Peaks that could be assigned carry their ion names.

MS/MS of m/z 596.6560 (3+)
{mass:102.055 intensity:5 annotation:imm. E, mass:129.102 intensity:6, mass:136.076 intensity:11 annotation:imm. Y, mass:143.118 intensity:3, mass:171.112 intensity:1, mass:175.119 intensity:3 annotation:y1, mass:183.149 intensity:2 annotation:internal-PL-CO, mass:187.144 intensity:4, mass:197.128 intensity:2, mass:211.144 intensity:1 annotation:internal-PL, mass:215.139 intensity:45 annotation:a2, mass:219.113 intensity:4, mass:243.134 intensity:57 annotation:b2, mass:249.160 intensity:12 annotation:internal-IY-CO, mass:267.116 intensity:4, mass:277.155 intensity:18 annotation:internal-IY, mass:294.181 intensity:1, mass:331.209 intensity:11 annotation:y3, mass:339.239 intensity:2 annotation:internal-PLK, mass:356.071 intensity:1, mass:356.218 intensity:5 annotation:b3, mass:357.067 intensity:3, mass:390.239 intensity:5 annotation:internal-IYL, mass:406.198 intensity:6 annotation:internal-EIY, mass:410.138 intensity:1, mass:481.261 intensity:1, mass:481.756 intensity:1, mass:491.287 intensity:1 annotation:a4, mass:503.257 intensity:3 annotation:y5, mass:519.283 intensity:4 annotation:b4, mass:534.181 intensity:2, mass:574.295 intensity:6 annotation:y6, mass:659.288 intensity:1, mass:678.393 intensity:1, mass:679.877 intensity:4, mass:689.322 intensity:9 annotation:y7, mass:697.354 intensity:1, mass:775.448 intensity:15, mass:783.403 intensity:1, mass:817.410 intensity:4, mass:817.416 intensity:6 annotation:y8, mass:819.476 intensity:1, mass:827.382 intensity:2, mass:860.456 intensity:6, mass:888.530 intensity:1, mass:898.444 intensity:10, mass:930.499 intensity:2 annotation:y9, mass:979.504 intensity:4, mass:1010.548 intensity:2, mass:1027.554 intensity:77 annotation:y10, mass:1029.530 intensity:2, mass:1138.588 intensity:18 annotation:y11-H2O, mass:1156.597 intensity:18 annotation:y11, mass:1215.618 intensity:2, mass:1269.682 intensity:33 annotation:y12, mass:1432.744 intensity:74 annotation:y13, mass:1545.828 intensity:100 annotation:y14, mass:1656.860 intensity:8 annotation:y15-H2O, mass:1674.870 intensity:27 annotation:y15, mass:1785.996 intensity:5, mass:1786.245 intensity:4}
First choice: LEIYLEPLKDAGDGVR (99%)
PTMs: none
Chemical formula: C80H130N20O26
Precursor error: -0.2 ppm
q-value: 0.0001
Protein: Protrudin (ZFYVE27, Q5T4F4)
Residues: 47-62
Protein's organism: Homo sapiens
Measured neutral mass: 1786.946 Da
Order not fixed by the main ion series: G12-D13, G14-V15

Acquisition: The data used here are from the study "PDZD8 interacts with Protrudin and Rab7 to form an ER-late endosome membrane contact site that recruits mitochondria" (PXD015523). The sample is from Homo sapiens. The sample: strain: HCT116; material: cells; treatment: DSP crosslinking; extract: immunoprecipitation, on-bead tryptic digest. Digestion of the proteins employed trypsin. Which instrument? Q Exactive Plus. Where isotope peaks gave a fragment's charge, it was converted to its singly charged m/z.